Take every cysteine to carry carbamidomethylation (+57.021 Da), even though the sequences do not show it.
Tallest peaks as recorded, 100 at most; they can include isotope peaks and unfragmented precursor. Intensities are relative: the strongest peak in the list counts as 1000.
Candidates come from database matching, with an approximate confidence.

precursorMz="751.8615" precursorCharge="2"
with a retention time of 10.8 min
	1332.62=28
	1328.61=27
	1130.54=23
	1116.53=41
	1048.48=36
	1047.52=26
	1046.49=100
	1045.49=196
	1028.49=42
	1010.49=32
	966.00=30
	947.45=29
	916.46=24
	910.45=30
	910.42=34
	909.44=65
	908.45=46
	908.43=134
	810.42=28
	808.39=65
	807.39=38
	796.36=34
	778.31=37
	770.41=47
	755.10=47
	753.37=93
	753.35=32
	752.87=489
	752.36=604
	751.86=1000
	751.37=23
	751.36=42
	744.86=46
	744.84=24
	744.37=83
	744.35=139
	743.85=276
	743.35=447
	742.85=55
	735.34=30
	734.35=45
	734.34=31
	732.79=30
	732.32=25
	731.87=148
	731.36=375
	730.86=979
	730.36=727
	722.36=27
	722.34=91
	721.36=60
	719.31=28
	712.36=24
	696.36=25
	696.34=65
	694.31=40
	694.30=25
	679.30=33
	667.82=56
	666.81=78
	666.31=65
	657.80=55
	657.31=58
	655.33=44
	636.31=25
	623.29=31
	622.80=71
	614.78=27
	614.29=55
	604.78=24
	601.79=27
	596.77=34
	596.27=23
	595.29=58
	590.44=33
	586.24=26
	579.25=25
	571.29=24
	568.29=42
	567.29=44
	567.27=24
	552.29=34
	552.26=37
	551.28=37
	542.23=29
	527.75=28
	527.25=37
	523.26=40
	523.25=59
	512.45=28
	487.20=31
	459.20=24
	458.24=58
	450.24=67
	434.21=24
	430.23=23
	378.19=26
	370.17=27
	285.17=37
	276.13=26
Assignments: y3 at 450.24, y5 at 694.31, y6 at 807.39, y7 at 908.43, y8 at 1045.49, y8 2+ at 523.26, y9 at 1116.53, y10 2+ at 622.80, y11 2+ at 666.31, b4 at 458.24, b5 at 595.29, b6 at 696.34, b9 2+ at 527.25, b11 at 1328.61, y8-NH3 at 1028.49, y10-NH3 2+ at 614.29, y11-H2O 2+ at 657.31, y11-NH3 2+ at 657.80, b3-NH3 at 370.17, b6-NH3 at 679.30, a4 at 430.23, a5 at 567.29, precursor-H2O 2+ at 742.85, precursor-NH3 2+ at 743.35, precursor 2+ at 751.86, internal TLED at 459.20, b9 2+ isotope at 527.75, y11 2+ isotope at 666.81, precursor-NH3 2+ isotope at 743.85, precursor-NH3 2+ 2nd isotope at 744.35, precursor-NH3 2+ 3rd isotope at 744.84, precursor 2+ isotope at 752.36, precursor 2+ 2nd isotope at 752.87, precursor 2+ 3rd isotope at 753.37, y7 isotope at 909.44, y8 isotope at 1046.49
Leading candidate: K[Carbamyl]SQAHTLEDFQR (very likely)
Chemical formula: C63H99N21O22
Monoisotopic mass: 1501.7274 Da
Explained intensity: 52%
Bond coverage: 9 of 11
Neutral mass: 1501.708 Da
Stretches of unproven order: E8-D9, F10-Q11

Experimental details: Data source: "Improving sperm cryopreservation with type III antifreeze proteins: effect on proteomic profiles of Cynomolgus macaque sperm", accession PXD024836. Conditions of this sample: organism: Macaca fascicularis; material: sperm. The sample was digested using trypsin. Acquired on timsTOF Pro.